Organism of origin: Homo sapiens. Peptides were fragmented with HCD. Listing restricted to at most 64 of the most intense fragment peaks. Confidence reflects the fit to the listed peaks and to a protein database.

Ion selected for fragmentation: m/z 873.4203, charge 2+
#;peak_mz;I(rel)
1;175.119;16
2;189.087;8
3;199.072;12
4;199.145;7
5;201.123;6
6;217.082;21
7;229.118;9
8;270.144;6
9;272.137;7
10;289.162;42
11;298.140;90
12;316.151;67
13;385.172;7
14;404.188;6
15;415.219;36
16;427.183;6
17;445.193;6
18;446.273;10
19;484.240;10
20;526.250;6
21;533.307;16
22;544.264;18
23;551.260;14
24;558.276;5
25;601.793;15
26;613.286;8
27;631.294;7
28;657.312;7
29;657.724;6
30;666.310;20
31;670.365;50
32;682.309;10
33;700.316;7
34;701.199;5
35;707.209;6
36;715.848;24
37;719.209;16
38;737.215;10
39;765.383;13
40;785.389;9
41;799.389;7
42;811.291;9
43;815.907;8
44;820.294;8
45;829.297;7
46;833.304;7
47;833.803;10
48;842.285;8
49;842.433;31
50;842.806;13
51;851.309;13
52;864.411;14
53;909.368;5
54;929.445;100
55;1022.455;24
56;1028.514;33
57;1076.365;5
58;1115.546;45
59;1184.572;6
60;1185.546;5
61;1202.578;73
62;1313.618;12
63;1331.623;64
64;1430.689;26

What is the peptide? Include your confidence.
DTVVESSVSGDHSGTLR [high, 99%]

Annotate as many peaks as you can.
175.119 y1, 189.087 a2, 199.072 b2-H2O, 199.145 VV internal, 201.123 TV internal, 217.082 b2, 229.118 VE internal, 298.140 b3-H2O, 316.151 b3, 415.219 b4, 446.273 y4, 526.250 b5-H2O, 533.307 y5, 544.264 b5, 558.276 y11(2+), 601.793 y12(2+), 613.286 b6-H2O, 631.294 b6, 657.312 y13-H2O(2+), 666.310 y13(2+), 670.365 y6, 700.316 b7-H2O, 715.848 y14(2+), 765.383 y15(2+), 785.389 y7, 799.389 b8-H2O, 815.907 y16(2+), 864.411 precursor-H2O(2+), 929.445 y9, 1028.514 y10, 1115.546 y11, 1184.572 y12-H2O, 1185.546 y12-NH3, 1202.578 y12, 1313.618 y13-H2O, 1331.623 y13, 1430.689 y14

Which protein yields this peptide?
Rho guanine nucleotide exchange factor 38 (ARHGEF38, Q9NXL2), residues 35 to 51.

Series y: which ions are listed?
y1, y4, y5, y6, y7, y9, y10, y11, y12, y13, y14, y15 and y16.

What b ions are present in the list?
b2, b3, b4, b5 and b6.

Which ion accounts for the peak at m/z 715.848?
m/z 715.848 represents y14(2+), namely the last 14 residues (VESSVSGDHSGTLR), charge 2+.